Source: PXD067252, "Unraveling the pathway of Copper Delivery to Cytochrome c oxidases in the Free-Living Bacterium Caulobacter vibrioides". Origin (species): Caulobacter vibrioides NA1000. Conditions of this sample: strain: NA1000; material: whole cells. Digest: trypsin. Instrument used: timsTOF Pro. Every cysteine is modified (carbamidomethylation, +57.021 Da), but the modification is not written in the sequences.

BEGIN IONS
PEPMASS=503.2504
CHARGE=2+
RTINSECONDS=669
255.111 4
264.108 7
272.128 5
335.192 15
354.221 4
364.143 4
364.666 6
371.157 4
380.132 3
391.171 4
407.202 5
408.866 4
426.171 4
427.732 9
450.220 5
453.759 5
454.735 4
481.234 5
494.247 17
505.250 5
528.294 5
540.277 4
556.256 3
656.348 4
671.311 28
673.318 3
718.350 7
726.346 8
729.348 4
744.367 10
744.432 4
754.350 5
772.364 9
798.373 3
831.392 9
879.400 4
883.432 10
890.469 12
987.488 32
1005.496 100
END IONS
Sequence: DRNGLDTSK [99%]
Theoretical neutral mass: 1004.4887 Da
Mass error: -2.4 ppm
Intensity explained: 55%
From protein: 3-ketoacyl-CoA thiolase (CCNA_00075, A0A0H3C565)
Order not shown by the fragments: R2-L5, S8-K9
What each peak is: parent = 1005.496; b6 = 671.311; parent-H2O^2 = 494.247; y3 = 335.192; y8 = 890.469; a7 = 744.367; b7 = 772.364; b7-H2O = 754.350; y4 = 450.220; b4-NH3 = 426.171; b2-NH3 = 255.111